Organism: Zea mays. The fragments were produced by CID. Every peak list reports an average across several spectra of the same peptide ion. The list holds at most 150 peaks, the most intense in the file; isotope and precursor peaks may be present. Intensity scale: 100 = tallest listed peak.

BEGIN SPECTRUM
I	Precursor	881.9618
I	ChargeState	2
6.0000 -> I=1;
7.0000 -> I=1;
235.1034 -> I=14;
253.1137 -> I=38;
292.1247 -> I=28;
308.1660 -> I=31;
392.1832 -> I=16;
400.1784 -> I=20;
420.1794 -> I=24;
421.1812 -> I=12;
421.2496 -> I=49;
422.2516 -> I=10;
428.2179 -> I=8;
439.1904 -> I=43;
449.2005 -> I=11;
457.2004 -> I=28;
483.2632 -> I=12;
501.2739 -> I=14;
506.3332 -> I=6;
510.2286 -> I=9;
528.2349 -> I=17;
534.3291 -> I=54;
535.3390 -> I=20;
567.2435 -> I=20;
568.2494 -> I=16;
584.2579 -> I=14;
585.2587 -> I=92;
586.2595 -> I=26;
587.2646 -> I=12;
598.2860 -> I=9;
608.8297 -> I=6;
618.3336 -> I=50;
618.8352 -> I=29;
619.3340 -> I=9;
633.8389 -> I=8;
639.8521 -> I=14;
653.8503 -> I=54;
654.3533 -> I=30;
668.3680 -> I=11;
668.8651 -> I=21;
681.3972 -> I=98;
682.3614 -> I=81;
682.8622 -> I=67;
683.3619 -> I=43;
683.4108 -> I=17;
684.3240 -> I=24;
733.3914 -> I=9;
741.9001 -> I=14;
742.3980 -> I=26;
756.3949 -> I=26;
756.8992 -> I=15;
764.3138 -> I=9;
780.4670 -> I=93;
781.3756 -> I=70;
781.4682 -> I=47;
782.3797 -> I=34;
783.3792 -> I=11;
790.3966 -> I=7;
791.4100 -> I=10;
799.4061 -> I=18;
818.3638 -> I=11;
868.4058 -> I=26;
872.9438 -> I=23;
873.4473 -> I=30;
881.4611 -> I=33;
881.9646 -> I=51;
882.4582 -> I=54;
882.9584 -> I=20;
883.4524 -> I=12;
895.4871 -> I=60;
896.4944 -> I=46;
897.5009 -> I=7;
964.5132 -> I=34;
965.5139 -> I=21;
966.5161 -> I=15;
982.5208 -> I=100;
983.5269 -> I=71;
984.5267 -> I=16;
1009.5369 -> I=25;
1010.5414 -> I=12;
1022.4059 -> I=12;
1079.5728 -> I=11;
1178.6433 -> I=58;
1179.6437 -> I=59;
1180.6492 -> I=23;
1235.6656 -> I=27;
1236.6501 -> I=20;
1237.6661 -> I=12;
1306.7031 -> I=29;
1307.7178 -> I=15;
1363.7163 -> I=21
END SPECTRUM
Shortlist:
- VAHILFVDSPVGAGFSF [firm]
Calculated mass: 1761.9090 Da; Intensity explained: 79%; Bond coverage: 14 of 16; Order not fixed by the main ion series: V1-H3
Interpreted peaks: 253.1137: y2+, 400.1784: y3+, 457.2004: y4+, 528.2349: y5+, 585.2587: y6+, 684.3240: y7+, 781.3756: y8+, 868.4058: y9+, 308.1660: b3+, 421.2496: b4+, 534.3291: b5+, 681.3972: b6+, 780.4670: b7+, 895.4871: b8+, 982.5208: b9+, 1079.5728: b10+, 1178.6433: b11+, 1235.6656: b12+, 618.3336: b12++, 1306.7031: b13+, 653.8503: b13++, 1363.7163: b14+, 682.3614: b14++, 799.4061: b16++, 235.1034: y2-H2O+, 439.1904: y4-H2O+, 510.2286: y5-H2O+, 567.2435: y6-H2O+, 964.5132: b9-H2O+, 790.3966: b16-H2O++, 506.3332: a5+, 872.9438: prec-H2O++, 292.1247: GFS internal, 449.2005: FVDS internal, 422.2516: b4+ isotope, 535.3390: b5+ isotope, 568.2494: y6-H2O+ isotope, 586.2595: y6+ isotope, 587.2646: y6+ 2nd isotope, 618.8352: b12++ isotope, 619.3340: b12++ 2nd isotope, 654.3533: b13++ isotope, 682.8622: b14++ isotope, 683.3619: b14++ 2nd isotope, 781.4682: b7+ isotope, 782.3797: y8+ isotope, 783.3792: y8+ 2nd isotope, 873.4473: prec-H2O++ isotope, 896.4944: b8+ isotope, 897.5009: b8+ 2nd isotope, 965.5139: b9-H2O+ isotope, 966.5161: b9-H2O+ 2nd isotope, 983.5269: b9+ isotope, 984.5267: b9+ 2nd isotope, 1179.6437: b11+ isotope, 1180.6492: b11+ 2nd isotope, 1236.6501: b12+ isotope, 1237.6661: b12+ 2nd isotope, 1307.7178: b13+ isotope